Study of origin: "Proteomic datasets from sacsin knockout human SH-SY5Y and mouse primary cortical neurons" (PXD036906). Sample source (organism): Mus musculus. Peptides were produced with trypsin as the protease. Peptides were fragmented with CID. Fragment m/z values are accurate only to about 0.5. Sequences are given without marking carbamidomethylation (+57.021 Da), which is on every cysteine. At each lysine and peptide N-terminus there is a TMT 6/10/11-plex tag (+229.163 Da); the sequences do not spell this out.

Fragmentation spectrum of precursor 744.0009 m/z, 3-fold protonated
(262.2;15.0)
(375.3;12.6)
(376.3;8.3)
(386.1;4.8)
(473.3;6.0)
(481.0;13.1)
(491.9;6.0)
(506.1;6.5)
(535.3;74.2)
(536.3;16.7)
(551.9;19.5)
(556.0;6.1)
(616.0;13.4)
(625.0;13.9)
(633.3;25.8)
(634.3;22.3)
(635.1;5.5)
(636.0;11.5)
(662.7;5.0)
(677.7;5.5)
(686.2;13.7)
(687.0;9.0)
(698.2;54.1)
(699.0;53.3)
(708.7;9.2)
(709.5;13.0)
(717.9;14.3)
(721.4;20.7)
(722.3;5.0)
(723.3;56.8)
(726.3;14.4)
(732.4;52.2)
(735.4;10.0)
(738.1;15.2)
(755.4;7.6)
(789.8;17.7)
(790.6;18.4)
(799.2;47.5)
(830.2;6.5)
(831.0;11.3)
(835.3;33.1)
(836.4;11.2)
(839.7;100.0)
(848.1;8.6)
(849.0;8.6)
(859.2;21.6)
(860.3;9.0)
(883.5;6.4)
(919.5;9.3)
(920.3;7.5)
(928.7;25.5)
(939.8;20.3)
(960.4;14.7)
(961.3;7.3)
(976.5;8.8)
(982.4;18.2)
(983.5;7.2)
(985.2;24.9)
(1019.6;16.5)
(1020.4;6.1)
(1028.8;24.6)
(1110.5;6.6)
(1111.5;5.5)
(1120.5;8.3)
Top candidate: DQCPETCQFNSVCLSR
ID confidence: 0.99
PTMs: only the fixed ones; Calculated monoisotopic mass: 2228.9816 Da; Mass error: -0.3 ppm; Matched intensity: 62%; Bonds covered: 12 of 15; Protein: Agrin (Agrn, A2ASQ1); Precursor neutral mass: 2228.981 Da
Explained peaks: 262.2 = y2+; 375.3 = y3+; 473.3 = b2+; 491.9 = y8++; 535.3 = y4+; 536.3 = y4+ isotope; 556.0 = y9++; 625.0 = b8++; 633.3 = b3+; 636.0 = y10++; 686.2 = y11++; 698.2 = b9++; 721.4 = y6+; 722.3 = y6+ isotope; 738.1 = precursor-H2O+++; 755.4 = b10++; 789.8 = b11-H2O++; 799.2 = y13++ or b11++; 835.3 = y7+; 836.4 = y7+ isotope; 839.7 = b12-H2O++; 859.2 = b5+; 860.3 = b5+ isotope; 919.5 = b13-H2O++; 928.7 = b13++; 960.4 = b6+; 961.3 = b6+ isotope; 982.4 = y8+; 983.5 = y8+ isotope; 985.2 = b14++; 1019.6 = b15-H2O++; 1028.8 = b15++; 1110.5 = y9+; 1111.5 = y9+ isotope; 1120.5 = b7+